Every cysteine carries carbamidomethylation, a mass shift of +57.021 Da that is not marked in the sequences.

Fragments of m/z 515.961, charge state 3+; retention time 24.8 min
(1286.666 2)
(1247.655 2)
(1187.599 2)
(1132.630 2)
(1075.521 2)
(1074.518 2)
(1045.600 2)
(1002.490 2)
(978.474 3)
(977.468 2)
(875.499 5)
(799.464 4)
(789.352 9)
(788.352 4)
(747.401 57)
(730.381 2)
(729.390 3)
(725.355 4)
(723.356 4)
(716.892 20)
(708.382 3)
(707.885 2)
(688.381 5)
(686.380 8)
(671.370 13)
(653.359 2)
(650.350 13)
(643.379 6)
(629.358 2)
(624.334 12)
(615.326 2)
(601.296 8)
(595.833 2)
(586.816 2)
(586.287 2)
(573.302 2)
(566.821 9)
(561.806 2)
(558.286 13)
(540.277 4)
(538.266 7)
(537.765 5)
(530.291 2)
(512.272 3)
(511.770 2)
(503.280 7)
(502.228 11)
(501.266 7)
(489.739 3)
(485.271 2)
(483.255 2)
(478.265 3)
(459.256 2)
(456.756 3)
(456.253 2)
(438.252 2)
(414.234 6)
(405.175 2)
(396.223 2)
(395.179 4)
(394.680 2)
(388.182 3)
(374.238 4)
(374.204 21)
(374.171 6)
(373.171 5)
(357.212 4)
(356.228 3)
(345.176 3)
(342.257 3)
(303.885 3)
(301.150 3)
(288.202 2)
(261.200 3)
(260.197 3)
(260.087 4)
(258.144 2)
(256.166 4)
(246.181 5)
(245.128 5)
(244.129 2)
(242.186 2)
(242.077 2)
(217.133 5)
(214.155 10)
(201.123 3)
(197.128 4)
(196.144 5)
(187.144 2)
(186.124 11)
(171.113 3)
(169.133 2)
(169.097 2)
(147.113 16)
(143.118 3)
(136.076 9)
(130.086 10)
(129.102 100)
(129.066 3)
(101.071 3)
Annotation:
y1-H2O 129.102
y6 747.401
y6++ 374.204
y13++ 716.892
y1 147.113
b7 671.370
b6 558.286
y5 650.350
y11++ 624.334
internal-PFEQ 502.228
internal-GK 186.124
y1-NH3 130.086
y10++ 566.821
internal-PFEQV 601.296
y4 503.280
b5 501.266
b4 414.234
internal-PFE 374.171
a7 643.379
y7 875.499
internal-PF-CO 217.133
internal-PF 245.128
y2 246.181
internal-DSGL 373.171
y12++ 688.381
b6-H2O 540.277
internal-DSG 260.087
y3 374.238
y3-NH3 357.212
b8 799.464
b2 171.113
y13-NH3++ 708.382
internal-GKD 301.150
imm Q 101.071
a2 143.118
internal-GKDS 388.182
y13+++ 478.265
y6-H2O 729.390
y3-H2O 356.228
b7-H2O 653.359
y4-H2O 485.271
b4-H2O 396.223
internal-DSG-H2O 242.077
y9 1045.600
y10 1132.630
b5-H2O 483.255
y6-NH3 730.381
b11++ 586.816
y11 1247.655
internal-SGL 258.144
internal-FEQ 405.175
a6 530.291
y13-H2O++ 707.885
internal-KD 244.129
y7++ 438.252
y12+++ 459.256
y11-H2O++ 615.326
internal-LK 242.186
Sequence: LGKDSGLKPFEQVK
Estimated probability: 99%
Competing matches: none found
Mods: none | Elemental formula: C70H116N18O21 | Calculated monoisotopic mass: 1544.8562 Da | Backbone bonds with an ion: 13 of 13 | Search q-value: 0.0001 | From protein: Long-chain-fatty-acid--CoA ligase 1 (ACSL1, P33121) | Measured neutral mass: 1544.861 Da

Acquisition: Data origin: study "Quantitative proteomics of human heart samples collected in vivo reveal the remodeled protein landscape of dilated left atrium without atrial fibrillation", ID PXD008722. Sample source (organism): Homo sapiens. Sample conditions: material: right atrium biopsy; clinical group: mitral valve regurgitation; fraction: 9. Cleaved with trypsin. Spectra were recorded on Q Exactive using HCD fragmentation.